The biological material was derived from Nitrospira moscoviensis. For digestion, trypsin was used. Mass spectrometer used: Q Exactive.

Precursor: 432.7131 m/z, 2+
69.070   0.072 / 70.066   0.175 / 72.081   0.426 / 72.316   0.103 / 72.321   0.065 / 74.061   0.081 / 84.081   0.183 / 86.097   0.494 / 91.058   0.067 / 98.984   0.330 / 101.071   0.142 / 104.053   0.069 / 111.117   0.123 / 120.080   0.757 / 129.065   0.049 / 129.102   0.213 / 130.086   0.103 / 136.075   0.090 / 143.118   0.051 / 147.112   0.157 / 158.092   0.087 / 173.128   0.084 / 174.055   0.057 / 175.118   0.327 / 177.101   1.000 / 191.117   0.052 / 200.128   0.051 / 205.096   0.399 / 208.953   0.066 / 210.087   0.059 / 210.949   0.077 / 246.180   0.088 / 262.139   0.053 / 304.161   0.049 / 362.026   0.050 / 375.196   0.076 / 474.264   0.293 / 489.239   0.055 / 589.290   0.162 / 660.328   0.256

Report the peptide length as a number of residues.
Residue count: 8.

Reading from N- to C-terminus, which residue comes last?
The residue is arginine (R).

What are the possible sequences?
GFADVAER (confident, 99%)

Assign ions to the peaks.
ion	m/z
a2	177.10
F immonium	120.08
V immonium	72.08
b2	205.10
y1	175.12
y4	474.26
y6	660.33
y5	589.29
y1-NH3	158.09
y3	375.20
y2	304.16

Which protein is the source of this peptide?
DEAD-box ATP-dependent RNA helicase RhpA (deaD, A0A0K2GCU7), residues 418 to 425.

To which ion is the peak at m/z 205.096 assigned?
m/z 205.096 is assigned as b2, that is, the first 2 residues (GF), charge 1+.

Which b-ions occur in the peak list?
b2.

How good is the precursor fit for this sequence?
The m/z should be 432.7141 in theory, so the error is -2.4 ppm.